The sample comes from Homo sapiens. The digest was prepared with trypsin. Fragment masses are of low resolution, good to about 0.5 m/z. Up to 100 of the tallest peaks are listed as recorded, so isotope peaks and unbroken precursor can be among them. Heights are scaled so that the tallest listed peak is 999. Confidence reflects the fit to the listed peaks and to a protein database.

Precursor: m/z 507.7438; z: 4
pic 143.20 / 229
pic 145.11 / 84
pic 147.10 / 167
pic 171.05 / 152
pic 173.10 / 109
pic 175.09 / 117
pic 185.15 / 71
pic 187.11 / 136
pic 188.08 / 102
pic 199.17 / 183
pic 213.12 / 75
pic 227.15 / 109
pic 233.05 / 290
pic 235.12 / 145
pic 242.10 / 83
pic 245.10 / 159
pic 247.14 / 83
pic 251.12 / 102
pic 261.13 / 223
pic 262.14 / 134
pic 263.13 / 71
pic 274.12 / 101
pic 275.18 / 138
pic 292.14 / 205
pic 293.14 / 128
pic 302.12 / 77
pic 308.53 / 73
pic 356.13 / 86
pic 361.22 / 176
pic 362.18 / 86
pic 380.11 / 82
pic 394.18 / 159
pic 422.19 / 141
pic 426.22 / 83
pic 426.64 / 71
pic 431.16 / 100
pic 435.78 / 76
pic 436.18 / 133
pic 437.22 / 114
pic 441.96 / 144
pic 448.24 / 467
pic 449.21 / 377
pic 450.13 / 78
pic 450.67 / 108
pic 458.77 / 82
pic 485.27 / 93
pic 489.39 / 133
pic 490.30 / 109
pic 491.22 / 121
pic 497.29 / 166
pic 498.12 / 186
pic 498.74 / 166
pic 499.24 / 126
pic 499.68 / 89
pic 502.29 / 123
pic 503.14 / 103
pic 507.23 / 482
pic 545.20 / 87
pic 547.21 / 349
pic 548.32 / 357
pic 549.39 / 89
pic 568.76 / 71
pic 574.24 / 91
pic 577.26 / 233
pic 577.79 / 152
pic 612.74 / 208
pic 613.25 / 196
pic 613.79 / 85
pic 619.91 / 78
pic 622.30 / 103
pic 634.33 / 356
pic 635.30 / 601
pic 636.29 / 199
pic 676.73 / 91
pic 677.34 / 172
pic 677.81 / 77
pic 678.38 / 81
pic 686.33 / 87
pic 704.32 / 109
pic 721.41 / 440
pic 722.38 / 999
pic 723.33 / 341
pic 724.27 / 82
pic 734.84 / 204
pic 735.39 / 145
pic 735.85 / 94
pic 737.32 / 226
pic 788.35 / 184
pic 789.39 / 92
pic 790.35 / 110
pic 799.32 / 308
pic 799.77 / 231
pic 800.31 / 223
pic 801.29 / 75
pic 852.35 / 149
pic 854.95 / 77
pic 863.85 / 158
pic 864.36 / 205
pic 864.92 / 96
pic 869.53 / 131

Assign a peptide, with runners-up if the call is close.
- GIMEEDEAC[+57.0215]GRQYTLKK (99%)

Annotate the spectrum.
147.10: y1, 171.05: b2, 274.12: a3, 275.18: y2, 302.12: b3, 431.16: b4, 489.39: y4, 497.29: y8(2+), 577.26: y9(2+), 677.34: y11(2+), 734.84: y12(2+), 799.32: y13(2+), 854.95: y14-H2O(2+)